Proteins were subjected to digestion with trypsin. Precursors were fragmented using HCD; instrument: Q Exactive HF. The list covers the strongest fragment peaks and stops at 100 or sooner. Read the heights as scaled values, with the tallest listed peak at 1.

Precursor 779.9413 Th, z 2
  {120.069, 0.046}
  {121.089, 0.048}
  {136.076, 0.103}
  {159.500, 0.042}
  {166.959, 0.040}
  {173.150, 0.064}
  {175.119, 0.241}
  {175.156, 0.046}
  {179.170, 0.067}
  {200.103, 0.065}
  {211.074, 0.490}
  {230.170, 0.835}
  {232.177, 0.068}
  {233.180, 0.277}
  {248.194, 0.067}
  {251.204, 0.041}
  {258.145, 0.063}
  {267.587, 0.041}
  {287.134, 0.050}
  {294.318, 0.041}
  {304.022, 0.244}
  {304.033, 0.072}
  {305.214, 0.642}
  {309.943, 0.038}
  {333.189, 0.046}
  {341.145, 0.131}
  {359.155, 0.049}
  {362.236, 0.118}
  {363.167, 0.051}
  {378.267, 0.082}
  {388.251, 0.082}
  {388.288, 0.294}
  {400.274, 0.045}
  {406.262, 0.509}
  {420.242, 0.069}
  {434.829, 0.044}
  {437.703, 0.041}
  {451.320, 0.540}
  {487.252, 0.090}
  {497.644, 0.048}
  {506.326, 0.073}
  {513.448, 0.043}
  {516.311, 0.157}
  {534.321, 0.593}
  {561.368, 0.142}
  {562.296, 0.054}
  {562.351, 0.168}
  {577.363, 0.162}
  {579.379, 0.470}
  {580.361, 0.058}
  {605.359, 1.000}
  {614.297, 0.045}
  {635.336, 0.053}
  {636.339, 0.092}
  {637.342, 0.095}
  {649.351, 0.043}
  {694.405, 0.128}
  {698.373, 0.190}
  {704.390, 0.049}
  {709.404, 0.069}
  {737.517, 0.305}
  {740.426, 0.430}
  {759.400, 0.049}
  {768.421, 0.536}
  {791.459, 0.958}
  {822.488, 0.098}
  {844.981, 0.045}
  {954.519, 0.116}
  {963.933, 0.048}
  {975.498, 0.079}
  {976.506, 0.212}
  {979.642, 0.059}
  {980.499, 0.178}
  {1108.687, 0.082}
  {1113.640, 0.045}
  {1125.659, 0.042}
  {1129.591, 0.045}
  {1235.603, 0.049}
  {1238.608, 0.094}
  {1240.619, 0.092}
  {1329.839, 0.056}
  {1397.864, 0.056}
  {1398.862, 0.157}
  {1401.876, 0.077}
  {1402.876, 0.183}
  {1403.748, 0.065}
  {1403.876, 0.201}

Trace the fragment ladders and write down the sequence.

Converting the precursor at m/z 779.9413 (2+) to neutral mass gives 1557.868 Da.

y series from the C-terminal end, starting value H2O + H+ (19.018):
y1 451.320: +432.302 = K(+304.21)
y2 579.379: +128.059 = Q
y3 694.405: +115.026 = D
y4 791.459: +97.054 = P
y5 954.519: +163.060 = Y
Mass difference, last y ion to MH+: 604.36 = a gap that this step does not resolve

The b series is read from the N-terminus and starts from a proton (1.007):
b1 406.262: +405.255 = T with the terminal +304.21
b2 534.321: +128.059 = Q
b3 605.359: +71.038 = A
b4 768.421: +163.062 = Y
b6 980.499: +212.078 = tentatively D + P, order unknown
The gap from the last b ion to the whole peptide (MH+, less water) is 560.37, which corresponds to tentatively K(+304.21) + Q, order unknown

The spectrum matches [TMTpro]-TQAYPDQK[TMTpro], whose calculated mass is 1557.865 Da.

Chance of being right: 99%
Peak annotations: 136.076 [Imm-Y], 200.103 [QA internal], 305.214 [tag ion], 341.145 [PDQ internal], 363.167 [QAY internal], 378.267 [a1], 406.262 [b1], 451.320 [y1], 506.326 [a2], 516.311 [b2-H2O], 534.321 [b2], 561.368 [y2-H2O], 562.351 [y2-NH3], 577.363 [a3], 579.379 [y2], 605.359 [b3], 694.405 [y3], 740.426 [a4], 768.421 [b4], 791.459 [y4], 954.519 [y5], 980.499 [b6]